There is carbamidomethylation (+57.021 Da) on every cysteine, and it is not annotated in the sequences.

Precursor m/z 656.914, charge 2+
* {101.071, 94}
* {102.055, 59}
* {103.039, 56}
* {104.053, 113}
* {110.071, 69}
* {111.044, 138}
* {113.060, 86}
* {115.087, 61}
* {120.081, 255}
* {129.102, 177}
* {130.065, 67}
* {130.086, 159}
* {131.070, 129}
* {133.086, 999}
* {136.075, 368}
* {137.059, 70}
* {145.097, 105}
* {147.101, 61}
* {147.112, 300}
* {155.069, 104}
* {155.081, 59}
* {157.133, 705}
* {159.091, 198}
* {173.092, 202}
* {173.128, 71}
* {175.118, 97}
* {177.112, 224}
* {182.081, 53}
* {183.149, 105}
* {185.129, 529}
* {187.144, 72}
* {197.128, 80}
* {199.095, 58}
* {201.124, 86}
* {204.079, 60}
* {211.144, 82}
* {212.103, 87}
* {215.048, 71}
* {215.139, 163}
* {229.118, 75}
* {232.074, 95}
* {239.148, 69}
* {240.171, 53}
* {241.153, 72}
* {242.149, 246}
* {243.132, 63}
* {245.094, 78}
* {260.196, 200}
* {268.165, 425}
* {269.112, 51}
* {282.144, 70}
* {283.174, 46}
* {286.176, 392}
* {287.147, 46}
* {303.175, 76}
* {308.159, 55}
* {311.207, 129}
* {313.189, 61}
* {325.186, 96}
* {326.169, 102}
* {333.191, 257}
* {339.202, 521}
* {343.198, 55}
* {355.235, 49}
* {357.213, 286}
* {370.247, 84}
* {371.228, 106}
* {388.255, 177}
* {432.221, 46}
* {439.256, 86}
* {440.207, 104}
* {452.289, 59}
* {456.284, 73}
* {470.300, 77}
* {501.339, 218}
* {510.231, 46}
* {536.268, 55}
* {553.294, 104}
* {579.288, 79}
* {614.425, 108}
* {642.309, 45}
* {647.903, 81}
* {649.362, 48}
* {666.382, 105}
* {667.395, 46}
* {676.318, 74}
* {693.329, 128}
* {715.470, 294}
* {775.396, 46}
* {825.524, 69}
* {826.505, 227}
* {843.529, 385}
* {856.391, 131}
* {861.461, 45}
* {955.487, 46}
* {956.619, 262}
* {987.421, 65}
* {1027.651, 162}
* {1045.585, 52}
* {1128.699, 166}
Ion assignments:
147.112 y1 +K
260.196 y2 +L
388.255 y3 +Q
501.339 y4 +L
614.425 y5 +L
715.470 y6 +T
843.529 y7 +Q
956.619 y8 +I
1027.651 y9 +A
1128.699 y10 +T
185.129 b2 +AL
286.176 b3 +T
357.213 b4 +A
470.300 b5 +I
129.102 y1-18
130.086 y1-17
370.247 y3-18
371.228 y3-17
825.524 y7-18
826.505 y7-17
268.165 b3-18
339.202 b4-18
452.289 b5-18
157.133 a2
647.903 precursor-18(2+)
145.097 TA-28 internal
155.081 TA-18 internal
173.092 TA internal
187.144 LT-28 internal
197.128 LT-18 internal
215.139 LT internal
242.149 IQ internal
313.189 AIQ internal
343.198 IQT internal
355.235 LLQ internal
456.284 IQTL internal
101.071 Imm-Q
What it could be:
#1 ALTAIQTLLQLK	secure
Modifications: none
Matched intensity: 53%
Bonds covered: 10 of 11
Precursor neutral mass: 1311.813 Da
Probably mixed in: NPLDLLPPSPM(ox)VLDDWK (3+, m/z 656.01): b2 212.103, b3 325.186, y2 333.191, b5 553.294, b6 666.382, y6 775.396

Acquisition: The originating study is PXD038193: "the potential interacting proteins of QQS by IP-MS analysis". The biological material was derived from Arabidopsis thaliana. Experimental condition: material: anthers; time: flower stage 12-15; genotype: QQS overexpression (35S:QQS-Flag); extract: anti-FLAG immunoprecipitation. Cleaved with trypsin. Fragmentation: HCD; instrument: LTQ.